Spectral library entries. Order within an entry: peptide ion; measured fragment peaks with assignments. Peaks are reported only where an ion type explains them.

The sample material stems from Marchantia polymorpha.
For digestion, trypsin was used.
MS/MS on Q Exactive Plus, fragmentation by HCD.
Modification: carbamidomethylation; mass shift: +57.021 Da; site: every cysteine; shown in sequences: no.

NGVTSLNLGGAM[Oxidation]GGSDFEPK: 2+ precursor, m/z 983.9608
129.102	252 y1-H2O
147.113	276 y1
172.071	367 b2
201.123	158 internal VT
228.133	227 internal LN
244.164	661 y2
271.138	612 b3
520.274	313 y4
554.292	165 b6-H2O
836.373	239 y8
1047.469	252 y11-CH4SO
1111.474	255 y11
1168.493	999 y12
1217.575	166 y13-CH4SO
1281.573	406 y13
1395.620	469 y14
Est. probability: 0.99

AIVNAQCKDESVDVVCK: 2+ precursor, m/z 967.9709
129.103	114 y1-H2O
133.043	61 imm. C(cam)
147.113	142 y1
157.134	202 a2
185.128	358 b2
214.118	97 internal VN
260.107	56 internal VC
284.196	115 b3
289.133	134 y2-H2O
307.143	999 y2
398.240	93 b4
406.212	439 y3
469.277	149 b5
505.280	273 y4
597.340	73 b6
620.307	201 y5
715.832	262 b13++
769.351	116 y13++
806.399	132 y7
826.371	208 y14++
875.908	255 y15++
935.452	87 y8
959.460	128 precursor-NH3++
1000.491	74 b9
1050.475	133 y9
1129.533	80 b10
1178.571	110 y10
1338.609	142 y11
1430.658	136 b13
1466.661	79 y12
1529.717	96 b14
1537.687	66 y13
1651.736	62 y14
Est. probability: 0.99